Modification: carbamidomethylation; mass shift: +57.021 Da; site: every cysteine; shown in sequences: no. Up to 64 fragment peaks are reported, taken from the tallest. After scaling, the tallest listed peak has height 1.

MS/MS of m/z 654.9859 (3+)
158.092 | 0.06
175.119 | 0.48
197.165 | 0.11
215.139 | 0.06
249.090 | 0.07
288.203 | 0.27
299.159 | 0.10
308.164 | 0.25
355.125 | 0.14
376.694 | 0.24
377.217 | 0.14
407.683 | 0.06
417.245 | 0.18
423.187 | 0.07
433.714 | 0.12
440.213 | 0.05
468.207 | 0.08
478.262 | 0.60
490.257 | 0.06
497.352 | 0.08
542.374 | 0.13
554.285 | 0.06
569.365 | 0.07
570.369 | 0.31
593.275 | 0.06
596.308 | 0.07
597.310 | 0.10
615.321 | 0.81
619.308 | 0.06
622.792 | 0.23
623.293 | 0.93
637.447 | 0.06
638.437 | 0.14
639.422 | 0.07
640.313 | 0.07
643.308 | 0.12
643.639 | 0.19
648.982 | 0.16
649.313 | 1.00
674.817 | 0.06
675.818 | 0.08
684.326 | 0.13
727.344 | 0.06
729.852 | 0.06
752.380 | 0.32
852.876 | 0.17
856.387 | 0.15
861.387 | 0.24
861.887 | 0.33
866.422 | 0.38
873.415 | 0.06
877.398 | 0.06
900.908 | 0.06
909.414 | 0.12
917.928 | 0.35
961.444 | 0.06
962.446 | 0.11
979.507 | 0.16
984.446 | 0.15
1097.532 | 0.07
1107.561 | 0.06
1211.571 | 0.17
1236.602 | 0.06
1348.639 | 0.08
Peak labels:
175.119	y1 +R
377.217	y3 +TT
478.262	y4 +T
615.321	y5 +H
308.164	y5^2
752.380	y6 +H
376.694	y6^2
866.422	y7 +N
433.714	y7^2
979.507	y8 +L
490.257	y8^2
1107.561	y9 +Q
554.285	y9^2
1236.602	y10 +E
684.326	y11^2 +M
861.387	y14^2 +D[Dehydrated]QE
917.928	y15^2 +L
596.308	b5
727.344	b6 +M
856.387	b7 +E
984.446	b8 +Q
1097.532	b9 +L
1211.571	b10 +N
1348.639	b11 +H
674.817	b11^2
158.092	y1-NH3
597.310	y5-H2O
299.159	y5-H2O^2
675.818	y11-NH3^2
852.876	y14-NH3^2
909.414	y15-NH3^2
648.982	p-H2O^3
649.313	p-NH3^3
355.125	int. D[Dehydrated]QE
468.207	int. LD[Dehydrated]QE
861.887	y14^2+i
Possible sequences: {"KLD[Dehydrated]QEMEQLNHHTTTR": "about even, 50%", "KLDQE[Dehydrated]MEQLNHHTTTR": "about even, 40%"}
These differ only in where the modification sits.
Organism: Homo sapiens

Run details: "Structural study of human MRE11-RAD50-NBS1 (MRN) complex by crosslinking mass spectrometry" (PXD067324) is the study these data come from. Species of origin: Homo sapiens. The sample: material: purified recombinant MRN complex with ATM and DNA; strain: Expi293F (expression host); treatment: BS3 crosslinking with 80 bp dsDNA, ATP and ATM; extract: in-gel trypsin digest. Peptides were produced with trypsin as the protease. Note that the instrument was Orbitrap Exploris 480. The software merged each recognised isotope cluster into one peak at charge 1.